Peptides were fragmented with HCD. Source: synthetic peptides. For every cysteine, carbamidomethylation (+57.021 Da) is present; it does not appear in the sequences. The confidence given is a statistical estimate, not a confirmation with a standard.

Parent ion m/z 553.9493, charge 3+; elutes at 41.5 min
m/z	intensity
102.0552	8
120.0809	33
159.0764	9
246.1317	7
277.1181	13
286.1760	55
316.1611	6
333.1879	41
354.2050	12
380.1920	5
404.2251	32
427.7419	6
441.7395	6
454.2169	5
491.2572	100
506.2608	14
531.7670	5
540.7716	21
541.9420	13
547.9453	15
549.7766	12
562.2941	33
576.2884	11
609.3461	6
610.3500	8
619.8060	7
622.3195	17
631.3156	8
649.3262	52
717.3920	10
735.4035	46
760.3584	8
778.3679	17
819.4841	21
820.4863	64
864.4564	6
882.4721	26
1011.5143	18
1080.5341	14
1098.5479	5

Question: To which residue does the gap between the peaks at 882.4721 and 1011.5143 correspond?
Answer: Gap of 129.0422 observed, consistent with residue mass 129.0426 for glutamate (E).

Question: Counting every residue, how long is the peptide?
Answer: The peptide has 15 residues.

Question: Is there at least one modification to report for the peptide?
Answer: No, nothing to report.

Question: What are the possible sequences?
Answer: EIHLEIFESASAGTR (confidence 99%)

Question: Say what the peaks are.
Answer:
m/z 491.2572: y5
m/z 649.3262: y7
m/z 735.4035: b6
m/z 333.1879: y3
m/z 562.2941: y6
m/z 120.0809: Imm-F
m/z 404.2251: y4
m/z 882.4721: b7
m/z 540.7716: b9-H2O^2
m/z 1011.5143: b8
m/z 778.3679: y8
m/z 622.3195: b5
m/z 547.9453: parent-H2O^3
m/z 506.2608: b8^2
m/z 1080.5341: b9-H2O
m/z 277.1181: FE internal
m/z 549.7766: b9^2
m/z 576.2884: b10-H2O^2
m/z 717.3920: b6-H2O
m/z 159.0764: SA internal
m/z 102.0552: a1
m/z 760.3584: y8-H2O
m/z 631.3156: y7-H2O
m/z 619.8060: b11-H2O^2
m/z 246.1317: y5^2
m/z 316.1611: y3-NH3
m/z 441.7395: b7^2
m/z 864.4564: b7-H2O
m/z 1098.5479: b9
m/z 380.1920: b3
m/z 454.2169: y9-H2O^2

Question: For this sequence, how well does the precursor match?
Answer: The theoretical m/z is 553.9494, which gives an error of -0.2 ppm.